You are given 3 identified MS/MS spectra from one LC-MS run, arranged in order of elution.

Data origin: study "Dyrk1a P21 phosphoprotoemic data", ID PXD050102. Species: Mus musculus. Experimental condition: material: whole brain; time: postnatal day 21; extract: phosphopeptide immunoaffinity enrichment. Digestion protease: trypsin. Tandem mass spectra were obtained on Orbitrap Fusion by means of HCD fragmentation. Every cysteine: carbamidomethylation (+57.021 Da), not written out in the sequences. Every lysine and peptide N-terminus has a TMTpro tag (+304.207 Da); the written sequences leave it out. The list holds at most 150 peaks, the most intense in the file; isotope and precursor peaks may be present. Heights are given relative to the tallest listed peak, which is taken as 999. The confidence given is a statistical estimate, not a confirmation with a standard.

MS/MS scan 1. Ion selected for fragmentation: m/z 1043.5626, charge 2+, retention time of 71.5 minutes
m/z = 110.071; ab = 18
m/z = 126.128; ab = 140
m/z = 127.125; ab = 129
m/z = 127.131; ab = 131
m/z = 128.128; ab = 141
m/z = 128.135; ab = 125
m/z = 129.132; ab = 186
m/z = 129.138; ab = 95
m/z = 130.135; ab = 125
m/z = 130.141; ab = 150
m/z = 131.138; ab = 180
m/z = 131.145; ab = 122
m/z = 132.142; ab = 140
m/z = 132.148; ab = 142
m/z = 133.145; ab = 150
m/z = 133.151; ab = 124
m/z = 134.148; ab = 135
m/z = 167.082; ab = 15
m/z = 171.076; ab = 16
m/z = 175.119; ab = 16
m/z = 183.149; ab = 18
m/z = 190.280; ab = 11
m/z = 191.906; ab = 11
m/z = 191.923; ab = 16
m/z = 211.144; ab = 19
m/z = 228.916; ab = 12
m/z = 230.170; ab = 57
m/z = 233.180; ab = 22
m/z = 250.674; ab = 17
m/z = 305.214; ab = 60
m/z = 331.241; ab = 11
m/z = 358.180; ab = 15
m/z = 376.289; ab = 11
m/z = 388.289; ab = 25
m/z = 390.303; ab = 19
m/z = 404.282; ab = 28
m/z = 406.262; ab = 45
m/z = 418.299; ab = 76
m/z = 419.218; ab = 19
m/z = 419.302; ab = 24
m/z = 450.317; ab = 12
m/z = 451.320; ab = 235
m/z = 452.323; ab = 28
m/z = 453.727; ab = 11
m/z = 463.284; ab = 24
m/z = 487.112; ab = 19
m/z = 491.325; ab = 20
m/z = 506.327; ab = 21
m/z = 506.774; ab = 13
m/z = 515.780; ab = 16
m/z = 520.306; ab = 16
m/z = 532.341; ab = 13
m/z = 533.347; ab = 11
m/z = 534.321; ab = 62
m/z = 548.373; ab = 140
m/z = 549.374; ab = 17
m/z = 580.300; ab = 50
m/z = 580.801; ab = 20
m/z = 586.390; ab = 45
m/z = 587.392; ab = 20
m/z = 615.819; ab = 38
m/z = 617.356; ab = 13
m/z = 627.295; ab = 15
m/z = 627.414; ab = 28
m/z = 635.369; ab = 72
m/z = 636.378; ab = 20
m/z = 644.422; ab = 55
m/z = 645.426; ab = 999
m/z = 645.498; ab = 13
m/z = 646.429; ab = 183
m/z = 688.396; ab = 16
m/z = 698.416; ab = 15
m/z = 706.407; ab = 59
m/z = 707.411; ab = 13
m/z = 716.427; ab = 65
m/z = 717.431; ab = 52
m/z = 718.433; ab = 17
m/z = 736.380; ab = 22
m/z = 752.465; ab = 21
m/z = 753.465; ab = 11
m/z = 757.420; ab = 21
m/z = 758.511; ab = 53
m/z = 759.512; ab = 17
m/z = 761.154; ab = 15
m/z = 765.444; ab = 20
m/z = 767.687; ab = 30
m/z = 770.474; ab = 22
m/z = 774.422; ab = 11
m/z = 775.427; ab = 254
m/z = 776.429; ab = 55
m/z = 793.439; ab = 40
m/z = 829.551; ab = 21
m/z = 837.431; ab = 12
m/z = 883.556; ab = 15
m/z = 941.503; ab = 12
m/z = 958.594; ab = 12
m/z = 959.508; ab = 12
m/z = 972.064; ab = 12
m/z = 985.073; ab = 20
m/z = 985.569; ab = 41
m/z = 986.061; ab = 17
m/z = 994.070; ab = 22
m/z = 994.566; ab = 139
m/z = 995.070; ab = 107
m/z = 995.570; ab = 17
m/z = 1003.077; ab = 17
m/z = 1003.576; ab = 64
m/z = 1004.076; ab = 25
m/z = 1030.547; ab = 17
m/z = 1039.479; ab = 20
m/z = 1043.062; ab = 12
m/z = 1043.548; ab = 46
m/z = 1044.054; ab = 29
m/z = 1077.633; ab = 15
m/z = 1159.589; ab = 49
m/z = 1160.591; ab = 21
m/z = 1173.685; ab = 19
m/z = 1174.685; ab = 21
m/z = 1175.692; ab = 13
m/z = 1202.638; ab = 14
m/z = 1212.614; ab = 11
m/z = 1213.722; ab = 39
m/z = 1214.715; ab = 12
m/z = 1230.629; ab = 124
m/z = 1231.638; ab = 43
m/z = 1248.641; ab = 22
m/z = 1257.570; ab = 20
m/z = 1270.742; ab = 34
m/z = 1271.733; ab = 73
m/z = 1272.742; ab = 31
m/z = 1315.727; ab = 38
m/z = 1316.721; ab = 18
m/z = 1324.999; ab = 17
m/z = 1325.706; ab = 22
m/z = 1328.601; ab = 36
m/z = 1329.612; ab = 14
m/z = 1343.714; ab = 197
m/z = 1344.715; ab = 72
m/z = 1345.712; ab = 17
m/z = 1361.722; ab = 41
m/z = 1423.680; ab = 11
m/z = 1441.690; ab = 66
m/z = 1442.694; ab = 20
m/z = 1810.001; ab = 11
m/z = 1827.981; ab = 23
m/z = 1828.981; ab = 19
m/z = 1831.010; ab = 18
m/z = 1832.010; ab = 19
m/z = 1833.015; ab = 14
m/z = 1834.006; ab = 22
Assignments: 451.320 = y1 +K; 548.373 = y2 +P; 645.426 = y3 +P; 758.511 = y4 +L; 829.551 = y5 +A; 958.594 = y6 +E; 1213.722 = y9 +PSA; 406.262 = b1 +T; 463.284 = b2 +G; 534.321 = b3 +A; 635.369 = b4 +T; 706.407 = b5 +A; 1257.570 = b10; 1328.601 = b11 +A; 1441.690 = b12 +L; 627.414 = y3-H2O; 617.356 = b4-H2O; 688.396 = b5-H2O; 775.427 = b6-H3PO4; 959.508 = b8-H3PO4; 1039.479 = b8-H2O; 1030.547 = b9-H3PO4; 1159.589 = b10-H3PO4; 1230.629 = b11-H3PO4; 1343.714 = b12-H3PO4; 1423.680 = b12-H2O; 506.327 = a3; 994.566 = p-H3PO4++; 183.149 = internal-LP-CO; 211.144 = internal-LP; 305.214 = cleaved tag; 126.128 = reporter; 127.125 = reporter; 127.131 = reporter; 128.128 = reporter; 128.135 = reporter; 129.132 = reporter; 129.138 = reporter; 130.135 = reporter; 130.141 = reporter; 131.138 = reporter; 131.145 = reporter; 132.142 = reporter; 132.148 = reporter; 133.145 = reporter; 133.151 = reporter; 134.148 = reporter; 452.323 = y1 iso1; 549.374 = y2 iso1; 646.429 = y3 iso1; 707.411 = b5 iso1; 759.512 = y4 iso1; 776.429 = b6-H3PO4 iso1; 995.070 = p-H3PO4++ iso1; 995.570 = p-H3PO4++ iso2; 1160.591 = b10-H3PO4 iso1; 1214.715 = y9 iso1; 1231.638 = b11-H3PO4 iso1; 1329.612 = b11 iso1; 1344.715 = b12-H3PO4 iso1; 1345.712 = b12-H3PO4 iso2; 1442.694 = b12 iso1
Peptide: TGATAS[Phospho]PSAEALPPK - 85% or TGATASPS[Phospho]AEALPPK - 10%
PTMs: phosphorylation on S6; Molecular formula: C76[13C]14H151N18[15N]4O31P; Precursor error: +4.9 ppm; Protein match: A-kinase anchor protein 1, mitochondrial (Akap1, O08715); Organism: Mus musculus

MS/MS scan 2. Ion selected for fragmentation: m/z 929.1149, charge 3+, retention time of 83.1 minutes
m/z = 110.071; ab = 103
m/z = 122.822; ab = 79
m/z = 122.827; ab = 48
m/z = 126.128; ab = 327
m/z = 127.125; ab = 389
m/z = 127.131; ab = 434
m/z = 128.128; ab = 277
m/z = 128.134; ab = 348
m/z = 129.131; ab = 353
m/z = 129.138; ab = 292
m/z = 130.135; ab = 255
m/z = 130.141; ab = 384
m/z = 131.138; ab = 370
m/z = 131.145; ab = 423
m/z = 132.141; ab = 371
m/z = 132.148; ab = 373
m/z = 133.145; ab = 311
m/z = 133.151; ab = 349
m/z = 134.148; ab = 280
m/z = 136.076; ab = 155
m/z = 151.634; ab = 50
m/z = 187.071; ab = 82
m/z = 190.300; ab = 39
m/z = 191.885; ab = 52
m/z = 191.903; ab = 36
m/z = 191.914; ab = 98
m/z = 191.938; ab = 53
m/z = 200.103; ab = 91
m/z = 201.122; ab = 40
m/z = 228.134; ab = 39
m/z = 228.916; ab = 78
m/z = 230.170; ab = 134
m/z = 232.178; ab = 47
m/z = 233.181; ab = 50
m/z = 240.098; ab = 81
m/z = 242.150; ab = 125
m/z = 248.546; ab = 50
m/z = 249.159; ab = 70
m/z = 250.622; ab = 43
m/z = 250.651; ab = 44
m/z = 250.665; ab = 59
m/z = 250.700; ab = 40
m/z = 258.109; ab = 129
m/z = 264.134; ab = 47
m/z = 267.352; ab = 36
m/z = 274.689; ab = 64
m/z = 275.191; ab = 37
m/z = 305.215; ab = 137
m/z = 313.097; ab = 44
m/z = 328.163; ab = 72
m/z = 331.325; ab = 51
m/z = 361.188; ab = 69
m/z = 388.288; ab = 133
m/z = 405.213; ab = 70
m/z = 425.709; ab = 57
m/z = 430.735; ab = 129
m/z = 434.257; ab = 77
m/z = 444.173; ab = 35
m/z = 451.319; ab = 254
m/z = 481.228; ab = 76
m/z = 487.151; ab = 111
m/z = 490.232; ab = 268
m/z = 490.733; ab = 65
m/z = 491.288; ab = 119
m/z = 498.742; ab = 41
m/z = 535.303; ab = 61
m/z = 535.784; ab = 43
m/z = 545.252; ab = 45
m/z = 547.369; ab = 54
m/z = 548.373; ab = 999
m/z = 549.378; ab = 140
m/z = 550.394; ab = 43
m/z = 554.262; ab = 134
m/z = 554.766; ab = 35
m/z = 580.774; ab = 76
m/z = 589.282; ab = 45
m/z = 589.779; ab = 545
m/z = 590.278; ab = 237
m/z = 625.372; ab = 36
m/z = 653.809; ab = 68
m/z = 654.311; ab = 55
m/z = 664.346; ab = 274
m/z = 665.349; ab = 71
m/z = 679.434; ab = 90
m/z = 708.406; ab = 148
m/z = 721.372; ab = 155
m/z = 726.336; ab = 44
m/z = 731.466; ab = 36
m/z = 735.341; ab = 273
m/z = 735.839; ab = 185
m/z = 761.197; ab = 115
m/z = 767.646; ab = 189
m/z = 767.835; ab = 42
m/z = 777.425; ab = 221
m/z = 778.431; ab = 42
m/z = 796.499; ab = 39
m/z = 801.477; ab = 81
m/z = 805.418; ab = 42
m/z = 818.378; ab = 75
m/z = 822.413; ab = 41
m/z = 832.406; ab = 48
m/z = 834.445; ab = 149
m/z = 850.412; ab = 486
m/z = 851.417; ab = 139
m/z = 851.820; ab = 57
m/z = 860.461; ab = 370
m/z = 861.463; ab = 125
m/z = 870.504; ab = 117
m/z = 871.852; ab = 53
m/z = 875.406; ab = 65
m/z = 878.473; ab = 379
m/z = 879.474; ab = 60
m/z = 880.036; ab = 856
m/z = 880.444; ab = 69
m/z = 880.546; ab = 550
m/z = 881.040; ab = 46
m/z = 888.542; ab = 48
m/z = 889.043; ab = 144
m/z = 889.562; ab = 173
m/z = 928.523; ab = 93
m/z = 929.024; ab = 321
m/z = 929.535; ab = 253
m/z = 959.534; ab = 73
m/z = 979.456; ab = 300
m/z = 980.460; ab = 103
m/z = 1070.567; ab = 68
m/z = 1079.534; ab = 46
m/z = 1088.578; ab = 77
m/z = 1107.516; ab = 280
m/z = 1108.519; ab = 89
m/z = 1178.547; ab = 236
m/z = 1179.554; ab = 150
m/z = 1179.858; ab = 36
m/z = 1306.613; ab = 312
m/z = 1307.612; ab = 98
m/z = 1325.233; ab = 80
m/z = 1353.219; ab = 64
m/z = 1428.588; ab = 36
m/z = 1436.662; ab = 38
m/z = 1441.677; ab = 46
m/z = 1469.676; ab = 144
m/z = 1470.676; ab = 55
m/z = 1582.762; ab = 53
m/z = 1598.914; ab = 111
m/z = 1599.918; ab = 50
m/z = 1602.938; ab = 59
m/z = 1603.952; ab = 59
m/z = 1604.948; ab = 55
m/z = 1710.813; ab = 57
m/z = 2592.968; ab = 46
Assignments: 451.319 = y1 +K; 548.373 = y2 +P; 274.689 = y2++; 708.406 = y3 +C; 875.406 = y4 +S[Phospho]; 434.257 = b1 +E; 535.303 = b2 +T; 664.346 = b3 +E; 721.372 = b4 +G; 850.412 = b5 +E; 979.456 = b6 +E; 1107.516 = b7 +Q; 1178.547 = b8 +A; 1306.613 = b9 +Q; 1469.676 = b10 +Y; 1582.762 = b11 +L; 1710.813 = b12 +Q; 777.425 = y4-H3PO4; 878.473 = y5-H3PO4; 832.406 = b5-H2O; 822.413 = a5; 1441.677 = a10; 328.163 = internal-QAQ; 405.213 = internal-QYL; 444.173 = internal-GEEQ; 136.076 = imm(Y); 305.215 = cleaved tag; 126.128 = reporter; 127.125 = reporter; 127.131 = reporter; 128.128 = reporter; 128.134 = reporter; 129.131 = reporter; 129.138 = reporter; 130.135 = reporter; 130.141 = reporter; 131.138 = reporter; 131.145 = reporter; 132.141 = reporter; 132.148 = reporter; 133.145 = reporter; 133.151 = reporter; 134.148 = reporter; 275.191 = y2++ iso1; 549.378 = y2 iso1; 665.349 = b3 iso1; 778.431 = y4-H3PO4 iso1; 851.417 = b5 iso1; 879.474 = y5-H3PO4 iso1; 980.460 = b6 iso1; 1108.519 = b7 iso1; 1179.554 = b8 iso1; 1307.612 = b9 iso1; 1470.676 = b10 iso1
Peptide: ETEGEEQAQYLQVTS[Phospho]CPK - 99%
PTMs: phosphorylation on S15; Molecular formula: C103[13C]14H188N25[15N]4O44PS; Precursor error: +1.9 ppm; Protein match: Potassium voltage-gated channel subfamily A member 2 (Kcna2, P63141); Organism: Mus musculus

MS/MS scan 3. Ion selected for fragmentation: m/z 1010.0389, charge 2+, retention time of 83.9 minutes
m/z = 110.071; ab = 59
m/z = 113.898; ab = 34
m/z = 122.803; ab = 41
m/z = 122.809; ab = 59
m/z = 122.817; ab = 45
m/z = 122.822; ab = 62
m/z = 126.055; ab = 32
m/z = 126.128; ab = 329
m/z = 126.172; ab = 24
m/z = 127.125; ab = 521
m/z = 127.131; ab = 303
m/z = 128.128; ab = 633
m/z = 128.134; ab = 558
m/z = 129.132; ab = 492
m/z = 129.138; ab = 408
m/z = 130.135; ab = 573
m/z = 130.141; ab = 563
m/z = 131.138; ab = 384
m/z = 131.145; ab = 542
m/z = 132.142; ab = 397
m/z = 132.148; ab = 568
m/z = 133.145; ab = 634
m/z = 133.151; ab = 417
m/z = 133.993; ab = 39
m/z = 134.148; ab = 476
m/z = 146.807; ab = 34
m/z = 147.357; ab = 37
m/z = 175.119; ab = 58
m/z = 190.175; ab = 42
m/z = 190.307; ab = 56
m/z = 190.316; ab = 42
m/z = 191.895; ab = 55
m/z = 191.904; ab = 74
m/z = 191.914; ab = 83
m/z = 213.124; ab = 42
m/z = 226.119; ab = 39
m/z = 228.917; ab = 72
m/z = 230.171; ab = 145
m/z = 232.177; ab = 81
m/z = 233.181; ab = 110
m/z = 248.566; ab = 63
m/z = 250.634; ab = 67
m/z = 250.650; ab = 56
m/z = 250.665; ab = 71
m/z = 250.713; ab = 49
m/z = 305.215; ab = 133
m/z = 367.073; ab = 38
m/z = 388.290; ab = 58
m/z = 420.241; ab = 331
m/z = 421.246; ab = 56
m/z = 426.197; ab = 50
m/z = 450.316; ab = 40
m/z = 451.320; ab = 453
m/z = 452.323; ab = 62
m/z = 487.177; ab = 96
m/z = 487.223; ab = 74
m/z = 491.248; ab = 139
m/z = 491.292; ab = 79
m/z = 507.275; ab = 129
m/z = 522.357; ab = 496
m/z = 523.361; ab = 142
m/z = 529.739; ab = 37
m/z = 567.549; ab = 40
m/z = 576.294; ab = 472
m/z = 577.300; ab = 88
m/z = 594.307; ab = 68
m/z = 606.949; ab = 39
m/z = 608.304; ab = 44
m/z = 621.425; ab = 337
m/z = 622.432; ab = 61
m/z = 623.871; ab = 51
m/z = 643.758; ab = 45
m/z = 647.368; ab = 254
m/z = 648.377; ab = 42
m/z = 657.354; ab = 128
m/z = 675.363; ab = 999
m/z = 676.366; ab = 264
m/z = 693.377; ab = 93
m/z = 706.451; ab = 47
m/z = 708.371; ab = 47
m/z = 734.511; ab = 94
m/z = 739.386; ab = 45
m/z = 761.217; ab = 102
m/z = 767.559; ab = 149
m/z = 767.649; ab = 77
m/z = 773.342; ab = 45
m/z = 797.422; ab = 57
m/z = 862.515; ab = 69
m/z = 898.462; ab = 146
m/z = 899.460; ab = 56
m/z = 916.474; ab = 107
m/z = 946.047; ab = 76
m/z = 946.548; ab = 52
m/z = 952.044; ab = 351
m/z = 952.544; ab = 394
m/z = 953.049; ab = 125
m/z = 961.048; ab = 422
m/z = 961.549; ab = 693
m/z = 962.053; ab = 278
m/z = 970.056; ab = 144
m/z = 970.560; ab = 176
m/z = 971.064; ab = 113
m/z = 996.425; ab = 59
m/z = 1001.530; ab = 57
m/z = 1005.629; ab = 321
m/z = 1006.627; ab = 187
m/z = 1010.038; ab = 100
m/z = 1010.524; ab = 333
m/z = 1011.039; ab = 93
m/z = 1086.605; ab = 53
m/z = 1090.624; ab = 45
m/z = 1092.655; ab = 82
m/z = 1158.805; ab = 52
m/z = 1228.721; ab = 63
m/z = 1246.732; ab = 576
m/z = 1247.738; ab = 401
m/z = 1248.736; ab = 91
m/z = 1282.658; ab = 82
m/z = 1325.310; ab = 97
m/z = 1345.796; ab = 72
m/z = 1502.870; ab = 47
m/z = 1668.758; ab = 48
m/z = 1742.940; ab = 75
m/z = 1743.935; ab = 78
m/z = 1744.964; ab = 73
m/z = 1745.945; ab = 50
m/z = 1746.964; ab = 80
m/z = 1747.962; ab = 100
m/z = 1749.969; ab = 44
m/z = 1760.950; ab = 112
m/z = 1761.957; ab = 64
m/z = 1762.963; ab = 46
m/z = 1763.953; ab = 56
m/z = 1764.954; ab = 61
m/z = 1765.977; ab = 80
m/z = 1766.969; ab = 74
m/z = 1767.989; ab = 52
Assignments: 451.320 = y1 +K; 522.357 = y2 +A; 621.425 = y3 +V; 734.511 = y4 +I; 1005.629 = y7 +PSS; 1092.655 = y8 +S; 1246.732 = y10 +PG; 623.871 = y10++; 1345.796 = y11 +V; 420.241 = b1 +D; 507.275 = b2 +S; 773.342 = b4 +S[Phospho]V; 1228.721 = y10-H2O; 576.294 = b3-H3PO4; 675.363 = b4-H3PO4; 916.474 = b7-H3PO4; 961.048 = p-H3PO4++; 1001.530 = p-NH3++; 1010.038 = p++; 426.197 = internal-PGSPS; 305.215 = cleaved tag; 126.128 = reporter; 127.125 = reporter; 127.131 = reporter; 128.128 = reporter; 128.134 = reporter; 129.132 = reporter; 129.138 = reporter; 130.135 = reporter; 130.141 = reporter; 131.138 = reporter; 131.145 = reporter; 132.142 = reporter; 132.148 = reporter; 133.145 = reporter; 133.151 = reporter; 134.148 = reporter; 421.246 = b1 iso1; 452.323 = y1 iso1; 523.361 = y2 iso1; 577.300 = b3-H3PO4 iso1; 622.432 = y3 iso1; 676.366 = b4-H3PO4 iso1; 961.549 = p-H3PO4++ iso1; 962.053 = p-H3PO4++ iso2; 1006.627 = y7 iso1; 1247.738 = y10 iso1; 1248.736 = y10 iso2
Peptide: DSS[Phospho]VPGSPSSIVAK - 99%
PTMs: phosphorylation on S3; Molecular formula: C72[13C]14H146N17[15N]4O31P; Precursor error: +2.5 ppm; Protein match: Dematin (Dmtn, Q9WV69); Organism: Mus musculus